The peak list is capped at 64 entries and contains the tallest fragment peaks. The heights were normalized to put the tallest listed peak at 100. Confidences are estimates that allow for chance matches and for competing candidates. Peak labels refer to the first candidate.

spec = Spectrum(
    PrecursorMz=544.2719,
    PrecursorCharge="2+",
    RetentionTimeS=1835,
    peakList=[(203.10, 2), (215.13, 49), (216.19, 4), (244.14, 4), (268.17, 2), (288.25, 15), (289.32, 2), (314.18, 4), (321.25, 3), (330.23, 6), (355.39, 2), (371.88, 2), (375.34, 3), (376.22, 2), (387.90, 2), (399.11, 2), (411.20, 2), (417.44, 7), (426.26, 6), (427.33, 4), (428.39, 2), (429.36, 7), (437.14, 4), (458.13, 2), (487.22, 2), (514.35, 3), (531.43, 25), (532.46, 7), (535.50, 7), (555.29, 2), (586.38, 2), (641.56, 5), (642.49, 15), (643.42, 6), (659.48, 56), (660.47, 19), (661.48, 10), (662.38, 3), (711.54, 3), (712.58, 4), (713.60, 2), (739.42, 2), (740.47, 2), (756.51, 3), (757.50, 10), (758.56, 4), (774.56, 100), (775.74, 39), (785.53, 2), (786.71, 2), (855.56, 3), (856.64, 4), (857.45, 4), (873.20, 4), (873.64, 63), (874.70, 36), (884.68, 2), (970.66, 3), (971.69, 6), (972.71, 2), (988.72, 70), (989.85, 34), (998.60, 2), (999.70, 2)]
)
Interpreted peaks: 288.25 (y2 +IR); 417.44 (y3 +E); 531.43 (y4 +N); 659.48 (y5 +Q); 774.56 (y6 +D); 873.64 (y7 +V); 988.72 (y8 +D); 215.13 (b2 +VD); 314.18 (b3 +V); 429.36 (b4 +D); 514.35 (y4-NH3); 641.56 (y5-H2O); 642.49 (y5-NH3); 756.51 (y6-H2O); 757.50 (y6-NH3); 855.56 (y7-H2O); 856.64 (y7-NH3); 970.66 (y8-H2O); 971.69 (y8-NH3); 411.20 (b4-H2O); 535.50 (precursor-H2O++); 532.46 (y4 13C); 660.47 (y5 13C); 758.56 (y6-NH3 13C); 775.74 (y6 13C); 874.70 (y7 13C); 972.71 (y8-NH3 13C); 989.85 (y8 13C)
Assignment: VDVDQNEIR
Probability correct: 99%
Other possibilities: nothing close
Chemical formula: C44H74N14O18
Matched intensity: 85%
Cleavages seen: 7 of 8
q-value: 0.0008
Termini: one end was not made by the enzyme

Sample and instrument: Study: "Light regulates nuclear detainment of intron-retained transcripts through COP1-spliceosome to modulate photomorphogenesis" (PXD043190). Species of origin: Arabidopsis thaliana. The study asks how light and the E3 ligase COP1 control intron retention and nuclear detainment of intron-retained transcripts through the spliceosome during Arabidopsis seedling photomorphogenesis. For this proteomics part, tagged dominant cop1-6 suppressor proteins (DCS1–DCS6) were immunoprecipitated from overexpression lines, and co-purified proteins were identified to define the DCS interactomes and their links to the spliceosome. The sample: genotype: DCS4 overexpression (Flag tag); treatment: immunoprecipitation bait DCS4 (Flag tag). The proteins underwent trypsin digestion. Instrument: Orbitrap Fusion; fragmentation: HCD. Fragment masses are of low resolution, good to about 0.5 m/z.